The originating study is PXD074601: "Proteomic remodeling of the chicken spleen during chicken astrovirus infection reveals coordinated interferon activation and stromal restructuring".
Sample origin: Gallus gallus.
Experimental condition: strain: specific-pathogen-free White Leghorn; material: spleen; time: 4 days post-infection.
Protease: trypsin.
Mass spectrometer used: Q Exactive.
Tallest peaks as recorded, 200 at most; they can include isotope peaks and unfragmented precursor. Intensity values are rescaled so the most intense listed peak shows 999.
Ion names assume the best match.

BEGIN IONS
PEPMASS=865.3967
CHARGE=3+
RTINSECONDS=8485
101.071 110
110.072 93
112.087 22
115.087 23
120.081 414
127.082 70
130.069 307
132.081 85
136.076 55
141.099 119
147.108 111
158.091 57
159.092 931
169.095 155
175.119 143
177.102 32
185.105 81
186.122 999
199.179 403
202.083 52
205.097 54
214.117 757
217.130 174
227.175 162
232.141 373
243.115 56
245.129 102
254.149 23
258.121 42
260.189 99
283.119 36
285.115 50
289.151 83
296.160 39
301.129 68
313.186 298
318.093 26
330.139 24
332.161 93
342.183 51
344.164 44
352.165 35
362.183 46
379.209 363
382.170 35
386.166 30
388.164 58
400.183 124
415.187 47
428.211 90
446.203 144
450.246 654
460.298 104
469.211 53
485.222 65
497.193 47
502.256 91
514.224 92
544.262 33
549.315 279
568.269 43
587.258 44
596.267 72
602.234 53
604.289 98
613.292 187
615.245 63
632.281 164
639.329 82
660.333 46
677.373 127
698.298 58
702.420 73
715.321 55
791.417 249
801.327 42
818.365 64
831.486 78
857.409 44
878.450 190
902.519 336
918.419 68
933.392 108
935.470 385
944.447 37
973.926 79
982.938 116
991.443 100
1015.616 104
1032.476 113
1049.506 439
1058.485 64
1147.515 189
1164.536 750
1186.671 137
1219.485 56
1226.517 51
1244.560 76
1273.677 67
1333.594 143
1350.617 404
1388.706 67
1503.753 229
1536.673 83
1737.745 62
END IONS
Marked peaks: 175.119 y1 +R, 232.141 y2 +G, 379.209 y3 +F, 450.246 y4 +A, 549.315 y5 +V, 677.373 y6 +Q, 791.417 y7 +N, 878.450 y8 +S, 935.470 y9 +G, 1049.506 y10 +N, 1164.536 y11 +D, 1350.617 y12 +W, 1536.673 y13 +W, 1737.745 y15 +SN, 991.443 y17²⁺ +PF, 214.117 b2 +NV, 313.186 b3 +V, 428.211 b4 +D, 613.292 b6 +GQ, 857.409 b8 +PF, 944.447 b9 +S, 1058.485 b10 +N, 1244.560 b11 +W, 158.091 y1-NH3, 362.183 y3-NH3, 660.333 y6-NH3, 1032.476 y10-NH3, 1147.515 y11-NH3, 1333.594 y12-NH3, 982.938 y17-NH3²⁺, 296.160 b3-NH3, 596.267 b6-NH3, 186.122 a2, 177.102 int FG-CO, 202.083 int SN, 205.097 int FG, 245.129 int PF, 301.129 int NW, 330.139 int SNQ, 332.161 int PFS, 388.164 int SNW, 400.183 int VDGQ, 446.203 int PFSN, 602.234 int NWWD, 632.281 int PFSNW, 818.365 int PFSNWW, 101.071 immonium Q, 112.087 immonium R-NH3, 120.081 immonium F, 159.092 immonium W
Peptide: NVVDGQPFSNWWDNGSNQVAFGR
How sure: 99%
Also possible: nothing close
PTMs: none | Formula: C115H160N34O36 | Calculated mass: 2593.1734 Da | Cleavages seen: 19 of 22 | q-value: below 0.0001